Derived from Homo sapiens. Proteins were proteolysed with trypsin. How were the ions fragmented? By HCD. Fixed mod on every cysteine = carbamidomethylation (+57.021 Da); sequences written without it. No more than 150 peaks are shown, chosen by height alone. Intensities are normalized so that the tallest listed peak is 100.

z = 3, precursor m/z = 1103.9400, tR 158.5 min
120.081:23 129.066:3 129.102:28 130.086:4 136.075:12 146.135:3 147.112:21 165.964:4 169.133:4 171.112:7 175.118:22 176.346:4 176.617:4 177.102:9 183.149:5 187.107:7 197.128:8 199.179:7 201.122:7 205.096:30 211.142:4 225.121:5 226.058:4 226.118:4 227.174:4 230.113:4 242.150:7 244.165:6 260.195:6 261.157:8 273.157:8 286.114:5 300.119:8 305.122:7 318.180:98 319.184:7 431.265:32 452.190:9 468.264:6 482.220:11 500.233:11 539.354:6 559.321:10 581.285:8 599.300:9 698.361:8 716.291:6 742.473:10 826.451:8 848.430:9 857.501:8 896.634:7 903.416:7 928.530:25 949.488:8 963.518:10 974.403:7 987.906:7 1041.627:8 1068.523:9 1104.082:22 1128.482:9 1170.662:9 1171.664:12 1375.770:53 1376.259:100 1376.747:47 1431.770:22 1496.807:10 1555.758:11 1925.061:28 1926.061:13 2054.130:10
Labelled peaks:
m/z 120.08: imm. F
m/z 129.10: y1-H2O
m/z 130.09: y1-NH3
m/z 147.11: y1
m/z 177.10: a2
m/z 183.15: int. PI-CO
m/z 199.18: int. II-CO
m/z 201.12: int. SI
m/z 205.10: b2
m/z 211.14: int. PI
m/z 226.12: int. QP
m/z 227.17: int. II
m/z 242.15: int. IQ
m/z 260.20: y2
m/z 261.16: int. FI
m/z 300.12: int. PDS
m/z 318.18: b3
m/z 319.18: b3 iso1
m/z 431.27: b4
m/z 500.23: int. PDSSI
m/z 559.32: b5
m/z 599.30: int. PDSSIV
m/z 742.47: y6
m/z 857.50: y7
m/z 928.53: y8
m/z 1041.63: y9
m/z 1170.66: y10
m/z 1171.66: y10 iso1
m/z 1375.77: y26 2+
m/z 1925.06: y18
m/z 1926.06: y18 iso1
Peptide: GFIIQPDSSIVVKPISGESAIELADIQQILK with an M+1 precursor
P(correct): 0.75
Other candidates: GFIIQ[Deamidated]PDSSIVVKPISGESAIELADIQQILK, probability 0.15
Measured neutral mass: 3308.798 Da (M+1 peak)